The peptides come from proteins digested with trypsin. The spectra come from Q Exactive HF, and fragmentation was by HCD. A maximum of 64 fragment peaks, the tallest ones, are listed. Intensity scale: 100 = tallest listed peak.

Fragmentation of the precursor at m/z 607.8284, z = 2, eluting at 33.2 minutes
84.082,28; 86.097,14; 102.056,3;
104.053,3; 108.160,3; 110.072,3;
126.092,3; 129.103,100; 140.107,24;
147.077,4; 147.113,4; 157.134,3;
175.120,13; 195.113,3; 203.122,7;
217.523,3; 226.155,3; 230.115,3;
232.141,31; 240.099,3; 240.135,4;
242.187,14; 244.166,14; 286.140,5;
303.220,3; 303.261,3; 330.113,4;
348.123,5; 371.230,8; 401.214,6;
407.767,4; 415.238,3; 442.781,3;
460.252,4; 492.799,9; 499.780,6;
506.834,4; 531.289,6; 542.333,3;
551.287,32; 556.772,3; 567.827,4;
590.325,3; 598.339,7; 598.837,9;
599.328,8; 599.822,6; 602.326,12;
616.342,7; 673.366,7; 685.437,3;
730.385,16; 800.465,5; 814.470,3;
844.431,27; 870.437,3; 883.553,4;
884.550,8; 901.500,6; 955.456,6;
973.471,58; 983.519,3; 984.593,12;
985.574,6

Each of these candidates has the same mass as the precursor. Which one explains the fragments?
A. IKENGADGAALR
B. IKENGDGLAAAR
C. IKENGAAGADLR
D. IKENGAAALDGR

Option D. Counting the matched b and y ions gives 9 for A, 8 for B, 10 for C and 13 for D.

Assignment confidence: 99%
Fragment ions: 973.471 y10 | 551.287 y11++ | 232.141 y2 | 84.082 immonium K-NH3 | 844.431 y9 | 730.385 y8 | 86.097 immonium L/I | 242.187 b2 | 175.120 y1 | 602.326 y6 | 371.230 b3 | 673.366 y7 | 955.456 y10-H2O | 531.289 y5 | 286.140 internal-LDG | 460.252 y4 | 983.519 b10 | 102.056 immonium E